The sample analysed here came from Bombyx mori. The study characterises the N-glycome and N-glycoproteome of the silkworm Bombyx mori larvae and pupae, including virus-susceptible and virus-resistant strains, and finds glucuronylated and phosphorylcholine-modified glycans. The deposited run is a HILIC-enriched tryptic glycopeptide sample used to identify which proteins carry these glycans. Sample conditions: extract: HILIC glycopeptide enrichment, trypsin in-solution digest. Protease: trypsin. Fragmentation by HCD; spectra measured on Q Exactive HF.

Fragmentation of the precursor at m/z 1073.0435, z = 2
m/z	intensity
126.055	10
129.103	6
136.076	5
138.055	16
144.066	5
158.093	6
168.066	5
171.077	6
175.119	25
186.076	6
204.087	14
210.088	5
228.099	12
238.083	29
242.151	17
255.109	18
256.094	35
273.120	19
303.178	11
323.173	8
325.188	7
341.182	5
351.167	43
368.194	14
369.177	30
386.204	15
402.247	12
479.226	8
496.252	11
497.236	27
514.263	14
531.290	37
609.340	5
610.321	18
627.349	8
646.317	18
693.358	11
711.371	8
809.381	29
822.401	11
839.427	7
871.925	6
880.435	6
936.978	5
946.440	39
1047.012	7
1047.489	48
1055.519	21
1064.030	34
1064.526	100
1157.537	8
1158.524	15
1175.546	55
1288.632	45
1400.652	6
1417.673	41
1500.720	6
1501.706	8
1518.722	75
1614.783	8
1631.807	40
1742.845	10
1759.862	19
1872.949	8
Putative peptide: no confident match
Observed mass: 2144.072 Da